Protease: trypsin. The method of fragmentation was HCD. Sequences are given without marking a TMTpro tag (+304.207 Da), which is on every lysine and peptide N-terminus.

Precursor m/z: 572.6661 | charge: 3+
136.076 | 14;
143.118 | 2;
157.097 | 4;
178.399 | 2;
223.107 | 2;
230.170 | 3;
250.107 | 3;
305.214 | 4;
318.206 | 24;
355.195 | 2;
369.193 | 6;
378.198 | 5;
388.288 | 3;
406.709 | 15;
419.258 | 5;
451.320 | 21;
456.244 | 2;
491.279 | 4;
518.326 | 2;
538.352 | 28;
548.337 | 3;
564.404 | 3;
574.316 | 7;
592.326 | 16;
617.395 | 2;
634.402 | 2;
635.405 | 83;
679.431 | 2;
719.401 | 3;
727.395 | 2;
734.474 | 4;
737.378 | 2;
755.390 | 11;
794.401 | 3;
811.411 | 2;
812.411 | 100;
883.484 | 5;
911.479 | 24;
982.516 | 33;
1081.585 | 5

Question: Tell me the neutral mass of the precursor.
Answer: Neutral mass = 3 × (m/z − 1.00728) = 1714.976 Da.

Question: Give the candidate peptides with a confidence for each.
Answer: GETYGVAVPSK [99%]

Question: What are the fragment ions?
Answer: imm(Y) = 136.076, GV internal = 157.097, cleaved tag = 305.214, y3++ = 318.206, AVPS internal = 355.195, y1 = 451.320, b2 = 491.279, y2 = 538.352, b3-H2O = 574.316, b3 = 592.326, y3-H2O = 617.395, y3 = 635.405, a4 = 727.395, y4 = 734.474, b4-H2O = 737.378, b4 = 755.390, b5-H2O = 794.401, b5 = 812.411, a6 = 883.484, b6 = 911.479, b7 = 982.516, b8 = 1081.585

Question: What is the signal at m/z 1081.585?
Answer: Ion: b8. m/z: 1081.585. Corresponds to the first 8 residues (GETYGVAV), charge 1+.